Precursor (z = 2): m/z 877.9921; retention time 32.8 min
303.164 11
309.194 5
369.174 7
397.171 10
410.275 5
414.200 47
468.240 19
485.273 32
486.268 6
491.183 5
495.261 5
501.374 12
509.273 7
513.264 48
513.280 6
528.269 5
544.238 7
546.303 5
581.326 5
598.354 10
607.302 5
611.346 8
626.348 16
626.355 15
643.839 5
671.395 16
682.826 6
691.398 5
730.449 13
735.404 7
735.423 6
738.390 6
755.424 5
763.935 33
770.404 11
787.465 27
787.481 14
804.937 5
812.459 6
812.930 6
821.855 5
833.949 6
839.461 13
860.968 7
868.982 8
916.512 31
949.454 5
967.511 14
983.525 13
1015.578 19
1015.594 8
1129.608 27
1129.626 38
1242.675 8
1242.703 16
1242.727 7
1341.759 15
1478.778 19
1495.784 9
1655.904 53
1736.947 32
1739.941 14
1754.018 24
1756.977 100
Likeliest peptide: VEGQVINVEGNDKILK (confidence 99%)
Mods: none; Chemical formula: C76H131N21O26; Mass error: +7.0 ppm; Intensity explained: 51%; Bonds covered: 13 of 15; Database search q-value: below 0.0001; Precursor neutral mass: 1753.970 Da; Order taken from the database: N11-D12, K13-I14
Fragment assignments:
303.164 11 unassigned
309.194 5 unassigned
369.174 7 unassigned
397.171 10 b4-NH3+
410.275 5 unassigned
414.200 47 b4+
468.240 19 unassigned
485.273 32 a5+
486.268 6 unassigned
491.183 5 unassigned
495.261 5 b5-H2O+
501.374 12 y4+
509.273 7 unassigned
513.264 48 b5+
513.280 6 unassigned
528.269 5 unassigned
544.238 7 unassigned
546.303 5 unassigned
581.326 5 unassigned
598.354 10 a6+
607.302 5 unassigned
611.346 8 unassigned
626.348 16 b6+
626.355 15 unassigned
643.839 5 unassigned
671.395 16 y12++
682.826 6 unassigned
691.398 5 unassigned
730.449 13 y6+
735.404 7 unassigned
735.423 6 y13++
738.390 6 unassigned
755.424 5 y14-NH3++
763.935 33 y14++
770.404 11 unassigned
787.465 27 y7+
787.481 14 unassigned
804.937 5 b15++
812.459 6 unassigned
812.930 6 unassigned
821.855 5 unassigned
833.949 6 unassigned
839.461 13 b8+
860.968 7 unassigned
868.982 8 precursor-H2O++
916.512 31 y8+
949.454 5 unassigned
967.511 14 unassigned
983.525 13 unassigned
1015.578 19 y9+
1015.594 8 unassigned
1129.608 27 unassigned
1129.626 38 y10+
1242.675 8 unassigned
1242.703 16 y11+
1242.727 7 unassigned
1341.759 15 y12+
1478.778 19 unassigned
1495.784 9 b14+
1655.904 53 y15+
1736.947 32 unassigned
1739.941 14 unassigned
1754.018 24 unassigned
1756.977 100 unassigned

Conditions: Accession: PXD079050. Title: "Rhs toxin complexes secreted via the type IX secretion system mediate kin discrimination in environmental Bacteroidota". Organism(s): Chryseobacterium nematophagum. Recorded for this sample: material: culture supernatant (secreted proteins); genotype: wild type; time: overnight culture; extract: TCA precipitation. Digestion protease: trypsin. Note that the instrument was timsTOF HT.